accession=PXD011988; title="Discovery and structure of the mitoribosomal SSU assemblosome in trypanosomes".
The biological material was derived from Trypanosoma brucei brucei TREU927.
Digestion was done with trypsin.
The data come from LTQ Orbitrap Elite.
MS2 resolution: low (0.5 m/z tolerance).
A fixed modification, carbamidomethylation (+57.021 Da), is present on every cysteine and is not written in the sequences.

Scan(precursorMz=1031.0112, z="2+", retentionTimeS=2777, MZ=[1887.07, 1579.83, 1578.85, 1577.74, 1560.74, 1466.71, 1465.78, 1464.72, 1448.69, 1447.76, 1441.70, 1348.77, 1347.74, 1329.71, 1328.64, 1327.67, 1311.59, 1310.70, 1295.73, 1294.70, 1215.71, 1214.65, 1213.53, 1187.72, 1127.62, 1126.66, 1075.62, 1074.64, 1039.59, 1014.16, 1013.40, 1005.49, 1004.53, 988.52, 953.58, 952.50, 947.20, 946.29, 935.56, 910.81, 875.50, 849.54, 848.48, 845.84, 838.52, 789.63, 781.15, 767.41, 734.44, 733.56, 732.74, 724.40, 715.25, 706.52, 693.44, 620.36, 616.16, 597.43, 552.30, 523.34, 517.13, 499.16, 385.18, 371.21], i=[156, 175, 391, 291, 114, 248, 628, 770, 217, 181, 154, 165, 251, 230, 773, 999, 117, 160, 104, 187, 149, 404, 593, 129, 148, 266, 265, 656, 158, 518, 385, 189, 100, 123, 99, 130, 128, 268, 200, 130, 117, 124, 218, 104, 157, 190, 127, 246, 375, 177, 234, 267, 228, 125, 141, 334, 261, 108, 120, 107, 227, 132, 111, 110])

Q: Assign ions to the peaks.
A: y5+ = 620.36, y6+ = 767.41, y7+ = 838.52, y8+ = 952.50, y9+ = 1039.59, y10+ = 1126.66, y11+ = 1213.53, y12+ = 1327.67, y13+ = 1464.72, y14+ = 1577.74, y14++ = 789.63, y17++ = 946.29, b4+ = 371.21, b6+ = 597.43, b7+ = 734.44, b8+ = 848.48, b9+ = 935.56, b13+ = 1294.70, b14+ = 1441.70, b18+ = 1887.07, y12-NH3+ = 1310.70, y13-NH3+ = 1447.76, y14-NH3+ = 1560.74, b10-H2O+ = 1004.53, b10-NH3+ = 1005.49, a7+ = 706.52, b8+ isotope = 849.54, y8+ isotope = 953.58, y10+ isotope = 1127.62, y11+ isotope = 1214.65, b13+ isotope = 1295.73, y12-NH3+ isotope = 1311.59, y12+ isotope = 1328.64, y13+ isotope = 1465.78

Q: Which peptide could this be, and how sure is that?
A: AVAEILHNSSSNAFSNMLR
P(correct): 0.99

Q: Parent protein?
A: Uncharacterized protein (Tb11.47.0024, Q387C7), residues 379 to 397.

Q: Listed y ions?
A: y5, y6, y7, y8, y9, y10, y11, y12, y13, y14 and y17.

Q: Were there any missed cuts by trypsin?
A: No missed cleavages.

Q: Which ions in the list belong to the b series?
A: b4, b6, b7, b8, b9, b13, b14 and b18.